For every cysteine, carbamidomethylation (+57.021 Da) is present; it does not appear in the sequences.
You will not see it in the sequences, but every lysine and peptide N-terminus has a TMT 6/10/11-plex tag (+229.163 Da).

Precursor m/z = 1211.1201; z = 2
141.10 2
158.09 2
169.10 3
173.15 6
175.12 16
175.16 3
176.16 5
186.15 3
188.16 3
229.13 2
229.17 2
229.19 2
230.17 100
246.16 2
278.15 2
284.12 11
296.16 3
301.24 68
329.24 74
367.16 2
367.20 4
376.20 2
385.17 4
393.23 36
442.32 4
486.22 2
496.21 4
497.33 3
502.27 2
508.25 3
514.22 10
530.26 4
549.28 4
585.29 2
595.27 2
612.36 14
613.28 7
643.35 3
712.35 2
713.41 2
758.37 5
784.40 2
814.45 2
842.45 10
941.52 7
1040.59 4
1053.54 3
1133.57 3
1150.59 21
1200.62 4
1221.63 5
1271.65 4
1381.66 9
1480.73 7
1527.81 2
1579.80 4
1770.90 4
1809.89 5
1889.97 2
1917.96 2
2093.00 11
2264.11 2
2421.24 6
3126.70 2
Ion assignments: y1 at 175.12 | y2 at 246.16 | y3 at 393.23 | y4 at 508.25 | y6 at 784.40 | y9 at 1053.54 | y10 at 1150.59 | y11 at 1221.63 | y12 at 1381.66 | y13 at 1480.73 | y14 at 1579.80 | y16 at 1809.89 | y19 at 2093.00 | b1 at 329.24 | b3 at 497.33 | b4 at 612.36 | b5 at 713.41 | b6 at 842.45 | b7 at 941.52 | b8 at 1040.59 | b9 at 1200.62 | b10 at 1271.65 | y1-NH3 at 158.09 | y2-NH3 at 229.13 | y3-NH3 at 376.20 | y10-NH3 at 1133.57 | a1 at 301.24 | a6 at 814.45 | precursor at 2421.24 | internal-PA-CO at 141.10 | internal-PA at 169.10 | internal-PAD at 284.12 | internal-PPT at 296.16 | internal-APPT at 367.20 | internal-PADT at 385.17 | internal-PADTE at 514.22 | internal-PPTAY at 530.26 | internal-PADTEV at 613.28 | internal-PPTAYI at 643.35 | cleaved tag at 230.17
Possible identities:
#1 VPADTEVVCAPPTAYIDFAR - confident, 99%
PTMs: only the fixed ones
Theoretical neutral mass: 2420.2249 Da
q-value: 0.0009
Source protein: Triosephosphate isomerase (TPI1, P60174)
Location: 34-53
Protein's organism: Homo sapiens
Order not shown by the fragments: P2-A3, P12-A14, Y15-I16

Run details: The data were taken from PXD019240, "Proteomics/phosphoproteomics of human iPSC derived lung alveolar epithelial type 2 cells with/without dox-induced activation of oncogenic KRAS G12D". The material is from Homo sapiens. Sample conditions: strain: iPSC line with NKX2-1 GFP and SFTPC tdTomato reporters; material: iPSC-derived alveolar epithelial type 2 cells; genotype: doxycycline-inducible KRAS G12D in AAVS1; extract: whole proteome; tmt mix: doxycycline vs vehicle. The protease here was trypsin. The mass spectrometer was Q Exactive HF-X. Note that fragments of known charge are reported as if singly charged.